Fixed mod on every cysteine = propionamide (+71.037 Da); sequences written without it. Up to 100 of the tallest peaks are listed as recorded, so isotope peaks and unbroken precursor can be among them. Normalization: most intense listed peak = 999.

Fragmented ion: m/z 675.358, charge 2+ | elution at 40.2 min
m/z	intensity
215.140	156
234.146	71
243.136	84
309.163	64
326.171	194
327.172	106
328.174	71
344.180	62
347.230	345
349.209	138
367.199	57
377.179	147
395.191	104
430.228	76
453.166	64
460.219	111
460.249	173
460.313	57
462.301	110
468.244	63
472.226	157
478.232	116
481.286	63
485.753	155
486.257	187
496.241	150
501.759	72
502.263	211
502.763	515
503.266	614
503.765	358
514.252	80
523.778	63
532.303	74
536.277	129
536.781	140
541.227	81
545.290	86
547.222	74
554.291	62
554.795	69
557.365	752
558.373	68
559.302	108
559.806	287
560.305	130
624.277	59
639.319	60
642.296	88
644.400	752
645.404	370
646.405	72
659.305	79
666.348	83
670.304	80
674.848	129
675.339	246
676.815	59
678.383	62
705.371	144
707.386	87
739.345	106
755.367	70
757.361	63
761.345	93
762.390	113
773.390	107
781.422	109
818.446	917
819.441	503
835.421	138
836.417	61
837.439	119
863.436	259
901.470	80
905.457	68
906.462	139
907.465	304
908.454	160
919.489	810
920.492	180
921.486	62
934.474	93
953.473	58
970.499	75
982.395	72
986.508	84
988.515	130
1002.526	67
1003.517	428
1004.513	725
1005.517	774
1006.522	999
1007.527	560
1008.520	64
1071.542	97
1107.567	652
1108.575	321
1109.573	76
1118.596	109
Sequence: ELTSTCSPIISK (confidence 99%)
Mods: only the fixed ones; Theoretical neutral mass: 1348.6908 Da; From protein: Heat shock 70 kDa protein 4 (HSPA4, P34932)
Ion assignments:
1006.522 y9
818.446 y7
919.489 y8
644.400 y6
557.365 y5
1107.567 y10
1007.527 y9 M+1
645.404 y6 M+1
347.230 y3
1108.575 y10 M+1
326.171 b3-H2O
920.492 y8 M+1
460.249 y8++
472.226 internal CSPI
215.140 a2
988.515 y9-H2O
545.290 y10-H2O++
243.136 b2
666.348 precursor-H2O++
514.252 b5-H2O
901.470 y8-H2O
1109.573 y10 M+2
646.405 y6 M+2
234.146 y2
554.795 y10++ M+1
558.373 y5 M+1
344.180 b3
554.291 y10++
460.313 y4

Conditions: The biological material was derived from Homo sapiens. The peptides result from digestion with trypsin. Instrument | timsTOF Pro.